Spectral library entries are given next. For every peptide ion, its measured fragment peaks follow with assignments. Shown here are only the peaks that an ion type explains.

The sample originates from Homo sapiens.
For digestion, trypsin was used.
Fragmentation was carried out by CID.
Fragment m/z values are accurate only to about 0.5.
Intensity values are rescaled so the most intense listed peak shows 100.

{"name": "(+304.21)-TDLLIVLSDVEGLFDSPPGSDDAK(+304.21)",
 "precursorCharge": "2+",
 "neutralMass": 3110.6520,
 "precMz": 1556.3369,
 "masses": [634.63, 747.61, 860.78, 861.70, 959.86, 993.72, 1072.84, 1073.84, 1090.81, 1091.76, 1160.03, 1177.85, 1178.83, 1275.08, 1292.88, 1374.06, 1375.12, 1440.10, 1503.01, 1504.17, 1610.16, 1611.15, 1739.10, 1935.35],
 "heights": [15, 48, 40, 24, 46, 28, 36, 13, 100, 56, 24, 66, 35, 38, 20, 37, 33, 27, 62, 21, 24, 26, 16, 31],
 "annotation": ["b3", "b4", "b5", "b5 iso1", "b6", "y7", "b7", "b7 iso1", "y8", "y8 iso1", "b8", "y9", "y9 iso1", "b9", "y10", "b10", "b10 iso1", "y11", "b11", "b11 iso1", "y13", "y13 iso1", "y14", "b15"]}
Confidence: 99%

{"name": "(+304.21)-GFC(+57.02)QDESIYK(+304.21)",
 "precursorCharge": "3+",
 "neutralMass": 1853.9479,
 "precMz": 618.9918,
 "masses": [451.44, 452.44, 457.05, 521.56, 556.10, 564.84, 614.56, 615.56, 641.40, 669.50, 703.20, 727.65, 797.51, 798.49, 1128.72],
 "heights": [55, 13, 9, 48, 100, 19, 63, 8, 14, 14, 57, 9, 11, 5, 6],
 "annotation": ["y1", "y1 iso1", "b5++", "b6++", "b7-H2O++", "b7++", "y2", "y2 iso1", "a3", "b3", "b9++", "y3", "b4", "b4 iso1", "b7"]}
Confidence: 98%

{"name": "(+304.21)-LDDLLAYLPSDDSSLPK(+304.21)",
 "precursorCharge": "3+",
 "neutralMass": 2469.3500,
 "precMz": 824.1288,
 "masses": [451.35, 548.45, 549.39, 555.01, 625.56, 661.54, 748.57, 874.59, 875.68, 945.70, 946.69, 953.38, 1108.77, 1109.75, 1221.86, 1222.84, 1249.82, 1250.76],
 "heights": [6, 100, 28, 10, 19, 5, 3, 7, 2, 13, 8, 45, 28, 19, 36, 26, 7, 6],
 "annotation": ["y1", "y2", "y2 iso1", "b7++", "y9++", "y3", "y4", "b5", "b5 iso1", "b6", "b6 iso1", "b15-H2O++", "b7", "b7 iso1", "b8", "b8 iso1", "y9", "y9 iso1"]}
Confidence: 99%

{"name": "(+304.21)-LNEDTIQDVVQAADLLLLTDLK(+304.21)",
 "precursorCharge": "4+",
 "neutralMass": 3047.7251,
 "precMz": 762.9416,
 "masses": [418.37, 451.40, 452.41, 564.44, 565.51, 661.54, 679.46, 710.04, 716.57, 745.60, 780.58, 816.11, 851.78, 877.52, 899.65, 990.62, 1013.17, 1022.20, 1030.47, 1078.95, 1135.27],
 "heights": [9, 100, 13, 62, 11, 8, 33, 18, 45, 17, 22, 69, 14, 13, 7, 21, 8, 54, 22, 32, 7],
 "annotation": ["b1", "y1", "y1 iso1", "y2", "y2 iso1", "b3 or y3-H2O", "y3", "y10++", "b10++", "y11++", "y4", "b12++", "b13++", "b5", "y14-H2O++", "b6", "b16-H2O++", "b16++", "y16++", "b17++", "b18++"]}
Confidence: 99%

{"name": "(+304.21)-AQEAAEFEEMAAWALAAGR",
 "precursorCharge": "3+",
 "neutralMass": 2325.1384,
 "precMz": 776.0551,
 "masses": [232.19, 303.32, 374.26, 375.26, 487.38, 488.42, 558.45, 559.47, 591.09, 655.63, 704.61, 721.15, 744.63, 745.58, 756.50, 758.54, 791.94, 815.65, 816.59, 885.00, 904.65, 905.66, 920.93, 977.45, 1012.97, 1017.79, 1048.50, 1051.80, 1052.79],
 "heights": [3, 12, 21, 5, 23, 5, 17, 7, 11, 32, 4, 23, 24, 12, 22, 3, 28, 12, 6, 18, 8, 5, 100, 64, 78, 3, 27, 4, 2],
 "annotation": ["y2", "y3", "y4", "y4 iso1", "y5", "y5 iso1", "y6", "y6 iso1", "b8++", "b9++", "b4", "b10++", "y7", "y7 iso1", "b11++", "b5-NH3", "b12++", "y8", "y8 iso1", "b13++", "b6", "b6 iso1", "b14++", "b15++", "b16++", "y10", "b17++", "b7", "b7 iso1"]}
Confidence: 99%

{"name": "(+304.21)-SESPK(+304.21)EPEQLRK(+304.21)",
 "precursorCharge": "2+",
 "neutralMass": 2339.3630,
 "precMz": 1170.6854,
 "masses": [451.47, 521.45, 608.50, 867.24, 910.80, 945.86, 977.95, 1074.97, 1075.92, 1137.94, 1138.90, 1161.93, 1203.95, 1248.99, 1267.04, 1493.18, 1636.38, 1733.44, 1820.51, 1821.33, 1890.46],
 "heights": [11, 7, 6, 40, 34, 9, 11, 100, 13, 16, 7, 14, 11, 7, 63, 13, 6, 27, 17, 6, 7],
 "annotation": ["y1", "b2", "b3", "y9++", "y10++", "b11++", "y5", "y6", "y6 iso1", "b5", "b5 iso1", "prec-H2O++", "y7", "b6-H2O", "b6", "b8", "y8", "y9", "y10", "y10 iso1", "b11"]}
Confidence: 98%